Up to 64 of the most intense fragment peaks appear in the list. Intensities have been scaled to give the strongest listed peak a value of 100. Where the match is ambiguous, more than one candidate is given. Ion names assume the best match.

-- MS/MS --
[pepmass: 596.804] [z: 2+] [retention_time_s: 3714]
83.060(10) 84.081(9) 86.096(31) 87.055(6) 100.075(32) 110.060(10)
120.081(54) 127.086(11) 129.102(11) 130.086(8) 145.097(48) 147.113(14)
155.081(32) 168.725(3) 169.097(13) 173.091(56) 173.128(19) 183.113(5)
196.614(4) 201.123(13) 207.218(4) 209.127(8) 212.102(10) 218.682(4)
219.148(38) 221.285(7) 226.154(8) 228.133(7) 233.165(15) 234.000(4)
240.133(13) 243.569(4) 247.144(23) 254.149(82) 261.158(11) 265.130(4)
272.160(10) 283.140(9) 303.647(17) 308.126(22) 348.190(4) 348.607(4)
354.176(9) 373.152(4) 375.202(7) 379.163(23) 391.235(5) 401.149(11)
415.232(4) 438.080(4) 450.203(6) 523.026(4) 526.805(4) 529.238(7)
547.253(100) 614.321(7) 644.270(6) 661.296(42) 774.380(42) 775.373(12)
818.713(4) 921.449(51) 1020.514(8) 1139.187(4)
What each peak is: no assignments
Peptide: unknown
Measured neutral mass: 1191.593 Da

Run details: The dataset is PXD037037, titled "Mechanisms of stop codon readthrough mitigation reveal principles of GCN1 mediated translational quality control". Species listed for the study: Caenorhabditis elegans and Homo sapiens. Worm lysates were used for GFP-Trap or UV-crosslinked biotinylated-probe mRNA pull-down. Bound proteins were digested on-bead with the iST kit (trypsin) and measured label-free on a Q Exactive HF. Proteins were cut into peptides with trypsin. The instrument was Q Exactive HF, and the fragmentation method was HCD.